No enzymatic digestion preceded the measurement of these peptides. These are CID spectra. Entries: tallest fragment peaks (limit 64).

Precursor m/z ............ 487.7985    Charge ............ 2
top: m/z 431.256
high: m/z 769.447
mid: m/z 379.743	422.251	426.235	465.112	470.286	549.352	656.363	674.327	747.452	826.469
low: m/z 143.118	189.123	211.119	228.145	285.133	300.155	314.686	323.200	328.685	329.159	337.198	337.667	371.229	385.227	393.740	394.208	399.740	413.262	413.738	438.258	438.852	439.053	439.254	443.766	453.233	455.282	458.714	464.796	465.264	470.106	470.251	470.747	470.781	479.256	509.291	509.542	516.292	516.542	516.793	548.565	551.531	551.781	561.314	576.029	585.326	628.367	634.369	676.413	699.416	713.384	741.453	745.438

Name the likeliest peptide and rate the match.
ARARFALGL [high]

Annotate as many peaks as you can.
b7-NH3	769.447
b6-NH3	656.363
y7	747.452
b8-NH3	826.469
b8++	422.251
b2-NH3	211.119
b2	228.145
y2	189.123
b8-NH3++	413.738
b5-NH3	585.326
b7++	393.740
b6++	337.198
b6-NH3++	328.685
b4	455.282
b4-NH3	438.258
y8-NH3++	443.766
b7-NH3++	385.227
y6	676.413